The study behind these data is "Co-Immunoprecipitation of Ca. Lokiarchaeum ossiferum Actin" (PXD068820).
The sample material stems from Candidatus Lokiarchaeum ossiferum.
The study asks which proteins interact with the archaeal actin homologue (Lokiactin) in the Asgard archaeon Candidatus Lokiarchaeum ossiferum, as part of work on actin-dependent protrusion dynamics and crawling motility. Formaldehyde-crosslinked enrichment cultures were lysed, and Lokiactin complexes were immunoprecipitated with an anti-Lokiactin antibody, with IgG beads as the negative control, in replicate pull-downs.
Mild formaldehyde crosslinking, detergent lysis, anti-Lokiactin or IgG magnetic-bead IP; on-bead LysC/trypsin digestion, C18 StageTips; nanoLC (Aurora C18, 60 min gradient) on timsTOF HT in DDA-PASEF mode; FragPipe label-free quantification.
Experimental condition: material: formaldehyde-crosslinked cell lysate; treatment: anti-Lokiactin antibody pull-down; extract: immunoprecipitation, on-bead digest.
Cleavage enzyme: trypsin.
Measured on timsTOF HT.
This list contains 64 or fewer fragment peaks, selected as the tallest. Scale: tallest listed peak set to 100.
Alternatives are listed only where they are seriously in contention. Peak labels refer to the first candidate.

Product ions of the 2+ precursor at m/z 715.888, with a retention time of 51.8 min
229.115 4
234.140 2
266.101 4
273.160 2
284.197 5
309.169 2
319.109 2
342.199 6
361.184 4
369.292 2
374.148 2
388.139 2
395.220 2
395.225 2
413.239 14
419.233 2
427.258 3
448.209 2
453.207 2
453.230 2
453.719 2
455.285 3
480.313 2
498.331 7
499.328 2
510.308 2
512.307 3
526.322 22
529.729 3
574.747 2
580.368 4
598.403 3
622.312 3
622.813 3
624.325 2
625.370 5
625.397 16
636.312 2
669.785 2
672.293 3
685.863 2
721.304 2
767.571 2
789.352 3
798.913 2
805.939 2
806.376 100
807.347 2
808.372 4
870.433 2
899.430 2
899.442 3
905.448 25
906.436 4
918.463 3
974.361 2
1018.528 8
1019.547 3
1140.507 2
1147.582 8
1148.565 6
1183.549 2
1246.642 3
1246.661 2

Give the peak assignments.
- y7, 806.376
- y8, 905.448
- b5, 526.322
- b6, 625.397
- b4, 413.239
- y10, 1147.582
- y9, 1018.528
- a5, 498.331
- b3, 284.197
- y3, 361.184
- int LVEL, 455.285
- y11, 1246.642
- y7-NH3, 789.352
- b4-H2O, 395.225
- y4, 448.209
- y8++, 453.230

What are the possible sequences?
ALVELVPNFSEGR 99%

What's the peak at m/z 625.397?
The peak at m/z 625.397 comes from b6, that is, the first 6 residues (ALVELV), charge 1+.

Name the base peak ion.
m/z 806.376 is due to y7, that is, the last 7 residues (PNFSEGR), charge 1+.